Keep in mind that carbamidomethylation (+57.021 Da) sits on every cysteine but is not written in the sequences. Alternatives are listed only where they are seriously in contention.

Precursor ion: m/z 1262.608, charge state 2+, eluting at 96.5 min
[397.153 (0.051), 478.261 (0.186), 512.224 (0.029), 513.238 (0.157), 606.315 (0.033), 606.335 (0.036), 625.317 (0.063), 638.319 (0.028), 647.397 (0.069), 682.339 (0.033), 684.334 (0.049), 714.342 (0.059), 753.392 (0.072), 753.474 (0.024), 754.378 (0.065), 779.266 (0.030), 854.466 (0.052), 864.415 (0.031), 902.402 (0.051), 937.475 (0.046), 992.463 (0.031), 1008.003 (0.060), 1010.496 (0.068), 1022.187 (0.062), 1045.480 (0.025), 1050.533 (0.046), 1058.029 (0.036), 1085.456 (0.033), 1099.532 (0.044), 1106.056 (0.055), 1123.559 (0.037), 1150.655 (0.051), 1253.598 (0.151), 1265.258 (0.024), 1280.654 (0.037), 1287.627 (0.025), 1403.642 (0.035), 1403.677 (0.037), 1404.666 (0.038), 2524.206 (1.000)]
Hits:
1. DPAEVLGAGAELDYLEQFGAPSFK (good, 90%)
Chemical formula: C115H170N26O38
Intensity explained: 56%
Backbone bonds with an ion: 7 of 23
From protein: TACC3 protein (TACC3, A6QL93)
Residues: 469-492
Observed mass: 2523.201 Da
Ion assignments:
478.261	y_4
606.315	y_6
625.317	b_6
682.339	b_7
753.392	b_8
864.415	y_8-NH3
992.463	b_11-H2O
1010.496	b_11
1123.559	b_12
1253.598	parent-H2O²⁺
2524.206	parent

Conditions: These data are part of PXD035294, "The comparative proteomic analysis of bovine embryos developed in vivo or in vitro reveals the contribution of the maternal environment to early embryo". The biological source of the sample is Bos taurus. Conditions of this sample: material: pool of 4 embryos; time: 4-6 cell stage. The proteins had been digested by trypsin. Acquired on timsTOF.